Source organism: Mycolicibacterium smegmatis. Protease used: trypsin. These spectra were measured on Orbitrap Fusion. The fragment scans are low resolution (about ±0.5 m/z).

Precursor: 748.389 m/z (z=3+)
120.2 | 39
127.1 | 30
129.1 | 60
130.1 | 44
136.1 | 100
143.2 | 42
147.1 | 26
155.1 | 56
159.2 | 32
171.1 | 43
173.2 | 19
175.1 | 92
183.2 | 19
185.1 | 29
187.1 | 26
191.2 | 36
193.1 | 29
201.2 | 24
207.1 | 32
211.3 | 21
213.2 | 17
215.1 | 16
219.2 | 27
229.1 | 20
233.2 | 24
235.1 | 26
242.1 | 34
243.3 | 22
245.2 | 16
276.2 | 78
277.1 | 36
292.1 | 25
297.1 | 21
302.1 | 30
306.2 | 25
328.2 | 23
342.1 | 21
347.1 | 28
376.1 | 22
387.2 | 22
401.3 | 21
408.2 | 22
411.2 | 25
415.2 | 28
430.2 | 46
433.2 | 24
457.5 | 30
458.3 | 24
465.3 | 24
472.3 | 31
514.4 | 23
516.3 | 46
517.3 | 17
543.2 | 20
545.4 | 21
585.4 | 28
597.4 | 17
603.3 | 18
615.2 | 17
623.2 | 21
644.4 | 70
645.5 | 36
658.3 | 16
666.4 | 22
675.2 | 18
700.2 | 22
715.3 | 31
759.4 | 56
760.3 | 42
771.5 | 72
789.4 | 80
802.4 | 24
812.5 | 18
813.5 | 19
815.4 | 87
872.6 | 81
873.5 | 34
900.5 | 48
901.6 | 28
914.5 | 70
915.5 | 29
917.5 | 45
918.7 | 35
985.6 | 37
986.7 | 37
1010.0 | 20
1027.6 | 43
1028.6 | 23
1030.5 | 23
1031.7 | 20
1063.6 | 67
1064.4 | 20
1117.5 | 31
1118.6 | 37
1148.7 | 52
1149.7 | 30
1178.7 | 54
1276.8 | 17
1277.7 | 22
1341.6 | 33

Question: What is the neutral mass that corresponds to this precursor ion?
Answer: The m/z less the proton mass (1.00728), all multiplied by 3, is 2242.145 Da.

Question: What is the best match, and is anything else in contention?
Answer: SDRDLLDVLVSIKDEDGTPR
Match confidence: almost certain, 99%

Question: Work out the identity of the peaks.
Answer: {"175.1": "y1", "185.1": "b2-H2O", "187.1": "y3++", "408.2": "b7++", "430.2": "y4", "514.4": "b9++", "545.4": "y5", "715.3": "y13++", "789.4": "y7", "815.4": "b7", "914.5": "b8", "915.5": "b8 isotope", "917.5": "y8", "986.7": "b18++", "1027.6": "b9", "1028.6": "b9 isotope", "1030.5": "y9", "1117.5": "y10"}